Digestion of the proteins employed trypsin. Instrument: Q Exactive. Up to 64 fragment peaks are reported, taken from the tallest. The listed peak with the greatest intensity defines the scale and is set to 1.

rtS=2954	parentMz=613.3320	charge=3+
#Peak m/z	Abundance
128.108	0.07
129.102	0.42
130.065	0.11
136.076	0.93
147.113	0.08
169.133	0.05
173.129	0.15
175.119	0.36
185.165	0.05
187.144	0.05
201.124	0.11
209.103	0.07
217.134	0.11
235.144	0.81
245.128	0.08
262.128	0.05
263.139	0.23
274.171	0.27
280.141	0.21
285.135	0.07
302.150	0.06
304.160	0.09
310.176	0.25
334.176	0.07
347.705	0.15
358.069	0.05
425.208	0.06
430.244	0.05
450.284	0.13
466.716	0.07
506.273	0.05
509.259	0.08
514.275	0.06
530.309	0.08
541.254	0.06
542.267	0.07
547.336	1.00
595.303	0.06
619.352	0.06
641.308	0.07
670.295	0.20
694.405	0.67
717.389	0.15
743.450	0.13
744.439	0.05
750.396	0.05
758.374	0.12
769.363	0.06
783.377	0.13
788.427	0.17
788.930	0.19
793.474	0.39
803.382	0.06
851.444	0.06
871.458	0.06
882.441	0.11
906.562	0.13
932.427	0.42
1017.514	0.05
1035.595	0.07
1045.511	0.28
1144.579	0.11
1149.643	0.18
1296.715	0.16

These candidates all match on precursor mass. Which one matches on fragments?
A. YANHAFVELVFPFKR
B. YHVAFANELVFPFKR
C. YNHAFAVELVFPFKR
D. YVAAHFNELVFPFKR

Answer: D
b and y ions that find a matching peak: 14 for A, 15 for B, 14 for C and 21 for D.

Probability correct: 99%
Labelled peaks:
Y immonium	136.076
y1	175.119
int(AH)	209.103
y3-NH3^2	217.134
a2	235.144
b2-H2O	245.128
b2	263.139
y4^2	274.171
int(AAH)	280.141
int(HF)	285.135
b3	334.176
y5^2	347.705
y3	450.284
b8^2	466.716
a5	514.275
y4-NH3	530.309
b5	542.267
y4	547.336
y5	694.405
y11^2	717.389
y13^2	788.427
y13^2 iso1	788.930
y6	793.474
b7	803.382
y7	906.562
b8	932.427
a9	1017.514
y8	1035.595
b9	1045.511
b10	1144.579
y9	1149.643
y10	1296.715